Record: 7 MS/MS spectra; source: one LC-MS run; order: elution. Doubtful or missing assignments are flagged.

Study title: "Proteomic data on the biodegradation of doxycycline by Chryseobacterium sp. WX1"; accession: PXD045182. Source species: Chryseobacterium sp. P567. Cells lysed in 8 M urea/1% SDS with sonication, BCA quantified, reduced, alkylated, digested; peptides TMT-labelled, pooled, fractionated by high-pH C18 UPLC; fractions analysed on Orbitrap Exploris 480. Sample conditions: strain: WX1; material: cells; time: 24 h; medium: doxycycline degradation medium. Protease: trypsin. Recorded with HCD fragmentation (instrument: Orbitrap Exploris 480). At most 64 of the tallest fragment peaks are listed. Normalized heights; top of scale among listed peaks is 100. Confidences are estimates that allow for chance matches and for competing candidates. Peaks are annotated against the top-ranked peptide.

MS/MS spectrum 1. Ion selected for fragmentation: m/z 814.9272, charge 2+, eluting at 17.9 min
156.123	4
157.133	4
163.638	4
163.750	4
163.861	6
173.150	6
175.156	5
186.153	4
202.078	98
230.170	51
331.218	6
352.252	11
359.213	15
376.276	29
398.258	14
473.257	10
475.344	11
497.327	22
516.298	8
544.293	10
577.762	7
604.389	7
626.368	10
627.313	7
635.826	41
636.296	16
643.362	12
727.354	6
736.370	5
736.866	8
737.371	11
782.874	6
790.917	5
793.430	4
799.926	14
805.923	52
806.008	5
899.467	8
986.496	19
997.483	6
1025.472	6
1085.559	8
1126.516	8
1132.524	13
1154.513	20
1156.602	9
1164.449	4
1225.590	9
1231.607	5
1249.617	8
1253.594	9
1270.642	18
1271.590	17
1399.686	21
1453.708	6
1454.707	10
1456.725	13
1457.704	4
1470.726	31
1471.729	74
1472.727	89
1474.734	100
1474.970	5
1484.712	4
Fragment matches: 376.28 (y1+) | 475.34 (y2+) | 604.39 (y3+) | 899.47 (y6+) | 986.50 (y7+) | 1085.56 (y8+) | 1156.60 (y9+) | 1270.64 (y10+) | 635.83 (y10++) | 359.21 (b1+) | 473.26 (b2+) | 544.29 (b3+) | 643.36 (b4+) | 1025.47 (b8+) | 1154.51 (b9+) | 627.31 (y10-NH3++) | 331.22 (a1+) | 516.30 (a3+) | 997.48 (a8+) | 1126.52 (a9+) | 805.92 (prec-H2O++) | 230.17 (intact tag)
Leading candidate: (tmt)-ENAVSGSEEVK(tmt) and a sodium ion in place of a proton (+21.982 Da), position not fixed by the fragments
How sure: 0.90
Neutral mass: 1627.840 Da

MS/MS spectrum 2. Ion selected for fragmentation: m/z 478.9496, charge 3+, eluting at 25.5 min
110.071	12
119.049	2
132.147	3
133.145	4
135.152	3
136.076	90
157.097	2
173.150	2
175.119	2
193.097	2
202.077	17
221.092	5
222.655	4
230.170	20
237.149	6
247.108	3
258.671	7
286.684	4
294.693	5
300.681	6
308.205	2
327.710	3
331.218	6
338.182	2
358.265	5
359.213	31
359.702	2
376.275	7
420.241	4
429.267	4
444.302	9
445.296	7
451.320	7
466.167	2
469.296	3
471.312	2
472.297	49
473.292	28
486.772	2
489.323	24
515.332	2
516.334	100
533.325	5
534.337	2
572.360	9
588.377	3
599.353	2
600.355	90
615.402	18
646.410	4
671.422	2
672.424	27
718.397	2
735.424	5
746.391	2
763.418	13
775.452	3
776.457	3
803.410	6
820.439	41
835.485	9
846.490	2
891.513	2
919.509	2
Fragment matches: 376.28 (y1+) | 445.30 (y2+) | 516.33 (y3+) | 258.67 (y3++) | 615.40 (y4+) | 308.21 (y4++) | 672.42 (y5+) | 835.49 (y6+) | 359.21 (b1+) | 472.30 (b2+) | 600.36 (b3+) | 763.42 (b4+) | 820.44 (b5+) | 919.51 (b6+) | 358.27 (y1-H2O+) | 327.71 (y5-H2O++) | 746.39 (b4-NH3+) | 803.41 (b5-NH3+) | 331.22 (a1+) | 444.30 (a2+) | 572.36 (a3+) | 735.42 (a4+) | 891.51 (a6+) | 157.10 (internal-GV) | 193.10 (internal-YG-CO) | 221.09 (internal-YG) | 136.08 (immonium Y) | 230.17 (intact tag)
Leading candidate: (tmt)-EIQYGVAS(-h2o)K(tmt)
How sure: 0.90
Neutral mass: 1433.827 Da

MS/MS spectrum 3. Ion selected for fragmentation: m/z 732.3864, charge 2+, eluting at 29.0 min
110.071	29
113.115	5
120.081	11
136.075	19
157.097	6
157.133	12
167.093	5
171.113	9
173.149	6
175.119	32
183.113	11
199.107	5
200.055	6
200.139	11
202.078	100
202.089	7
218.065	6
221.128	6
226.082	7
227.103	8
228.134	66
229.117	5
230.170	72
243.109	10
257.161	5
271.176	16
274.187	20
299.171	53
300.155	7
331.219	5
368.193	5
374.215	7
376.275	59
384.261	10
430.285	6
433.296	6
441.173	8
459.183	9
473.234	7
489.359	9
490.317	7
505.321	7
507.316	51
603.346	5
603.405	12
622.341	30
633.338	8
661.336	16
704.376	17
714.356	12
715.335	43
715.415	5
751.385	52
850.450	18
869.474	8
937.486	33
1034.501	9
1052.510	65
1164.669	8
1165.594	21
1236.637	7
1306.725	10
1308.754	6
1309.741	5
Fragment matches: 376.28 (y1+) | 507.32 (y2+) | 622.34 (y3+) | 751.39 (y4+) | 850.45 (y5+) | 937.49 (y6+) | 1052.51 (y7+) | 1165.59 (y8+) | 1236.64 (y9+) | 228.13 (b3+) | 299.17 (b4+) | 1034.50 (y7-H2O+) | 200.14 (a3+) | 271.18 (a4+) | 157.10 (internal-GV) | 171.11 (internal-VA) | 229.12 (internal-ID) | 300.16 (internal-AID) | 230.17 (intact tag)
Leading candidate: AGVAIDSVEDMK(tmt)
How sure: 0.99
Neutral mass: 1462.758 Da

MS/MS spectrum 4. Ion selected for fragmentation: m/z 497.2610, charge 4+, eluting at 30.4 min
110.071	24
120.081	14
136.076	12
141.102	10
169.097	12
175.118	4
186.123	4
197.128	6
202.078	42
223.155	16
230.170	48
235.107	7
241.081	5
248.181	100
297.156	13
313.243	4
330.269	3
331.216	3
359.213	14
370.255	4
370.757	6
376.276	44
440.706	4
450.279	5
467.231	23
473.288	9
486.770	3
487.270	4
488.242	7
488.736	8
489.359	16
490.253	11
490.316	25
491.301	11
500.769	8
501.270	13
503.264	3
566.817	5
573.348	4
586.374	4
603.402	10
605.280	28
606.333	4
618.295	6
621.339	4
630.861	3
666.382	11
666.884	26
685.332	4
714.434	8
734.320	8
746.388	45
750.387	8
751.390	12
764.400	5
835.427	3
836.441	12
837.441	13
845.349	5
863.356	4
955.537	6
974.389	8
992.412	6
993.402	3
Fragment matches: none
Leading candidate: no peptide assigned
Neutral mass: 1985.015 Da

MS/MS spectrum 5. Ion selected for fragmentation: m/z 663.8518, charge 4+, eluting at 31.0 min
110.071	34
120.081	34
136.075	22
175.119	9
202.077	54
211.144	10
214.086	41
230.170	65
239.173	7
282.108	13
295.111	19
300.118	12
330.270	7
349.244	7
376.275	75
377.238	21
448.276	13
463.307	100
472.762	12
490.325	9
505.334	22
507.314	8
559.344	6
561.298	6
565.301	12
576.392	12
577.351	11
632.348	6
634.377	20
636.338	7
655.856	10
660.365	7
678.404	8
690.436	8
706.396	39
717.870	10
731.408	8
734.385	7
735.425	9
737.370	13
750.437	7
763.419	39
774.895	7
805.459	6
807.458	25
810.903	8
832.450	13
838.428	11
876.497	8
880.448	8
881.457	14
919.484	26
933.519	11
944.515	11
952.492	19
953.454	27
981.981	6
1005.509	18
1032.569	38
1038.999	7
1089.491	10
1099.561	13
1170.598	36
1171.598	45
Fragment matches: 376.28 (y1+) | 463.31 (y2+) | 576.39 (y3+) | 690.44 (y4+) | 805.46 (y5+) | 933.52 (y6+) | 838.43 (y13++) | 505.33 (b2+) | 634.38 (b3+) | 763.42 (b4+) | 876.50 (b5+) | 737.37 (b11++) | 810.90 (b12++) | 981.98 (b15++) | 1039.00 (b16++) | 330.27 (a1+) | 735.43 (a4+) | 110.07 (immonium H) | 120.08 (immonium F) | 230.17 (intact tag)
Leading candidate: K(tmt)FEELTGMNGHFVQDNISK(tmt)
How sure: 0.95
Competing matches: (tmt)-KFEELTGMNGHFVQDNISK(tmt), probability 0.05
Neutral mass: 2651.378 Da

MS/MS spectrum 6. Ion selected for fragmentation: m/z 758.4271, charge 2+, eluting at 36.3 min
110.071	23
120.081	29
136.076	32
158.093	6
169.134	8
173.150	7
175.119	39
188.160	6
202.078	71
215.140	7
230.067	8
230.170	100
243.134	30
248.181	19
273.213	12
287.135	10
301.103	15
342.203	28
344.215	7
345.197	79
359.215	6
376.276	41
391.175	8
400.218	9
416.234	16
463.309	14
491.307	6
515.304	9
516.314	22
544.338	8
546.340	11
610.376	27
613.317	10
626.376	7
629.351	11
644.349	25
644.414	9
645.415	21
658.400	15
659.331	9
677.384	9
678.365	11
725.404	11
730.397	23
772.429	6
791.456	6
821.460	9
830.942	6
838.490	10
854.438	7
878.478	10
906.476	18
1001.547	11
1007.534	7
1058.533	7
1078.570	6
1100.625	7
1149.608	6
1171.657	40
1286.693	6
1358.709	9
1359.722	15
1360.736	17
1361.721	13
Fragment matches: 376.28 (y1+) | 463.31 (y2+) | 610.38 (y3+) | 725.40 (y4+) | 838.49 (y5+) | 1001.55 (y6+) | 1100.63 (y7+) | 1171.66 (y8+) | 345.20 (b1+) | 416.23 (b2+) | 515.30 (b3+) | 678.37 (b4+) | 791.46 (b5+) | 906.48 (b6+) | 821.46 (y5-NH3+) | 878.48 (a6+) | 120.08 (immonium F) | 136.08 (immonium Y) | 230.17 (intact tag)
Leading candidate: (tmt)-N(deam)AVYLDFSK(tmt)
How sure: 0.99
Neutral mass: 1514.840 Da

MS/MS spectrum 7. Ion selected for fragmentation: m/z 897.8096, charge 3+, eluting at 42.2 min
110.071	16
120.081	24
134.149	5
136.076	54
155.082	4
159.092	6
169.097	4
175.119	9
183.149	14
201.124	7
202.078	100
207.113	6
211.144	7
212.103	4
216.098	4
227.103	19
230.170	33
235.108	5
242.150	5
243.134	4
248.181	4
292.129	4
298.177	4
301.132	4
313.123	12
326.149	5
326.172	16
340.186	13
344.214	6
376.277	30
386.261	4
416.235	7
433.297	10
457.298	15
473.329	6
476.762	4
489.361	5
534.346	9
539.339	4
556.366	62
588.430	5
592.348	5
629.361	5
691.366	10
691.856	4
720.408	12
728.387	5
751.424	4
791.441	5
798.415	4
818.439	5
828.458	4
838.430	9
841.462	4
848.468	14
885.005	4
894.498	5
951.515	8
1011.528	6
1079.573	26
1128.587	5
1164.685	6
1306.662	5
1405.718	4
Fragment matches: 376.28 (y1+) | 433.30 (y2+) | 534.35 (y3+) | 720.41 (y5+) | 791.44 (y6+) | 848.47 (y7+) | 1011.53 (y8+) | 416.24 (b2+) | 691.37 (b4+) | 838.43 (b5+) | 951.52 (b6+) | 1079.57 (b7+) | 798.42 (y13-NH3++) | 292.13 (internal-YGA) | 326.17 (internal-PEV) | 120.08 (immonium F) | 136.08 (immonium Y) | 230.17 (intact tag)
Leading candidate: (tmt)-AN(deam)QFFIQPEVLYYGAGETGK(tmt)
How sure: 0.95
From protein: PorT family protein (EU348_04925, A0A411DJL2); Neutral mass: 2690.407 Da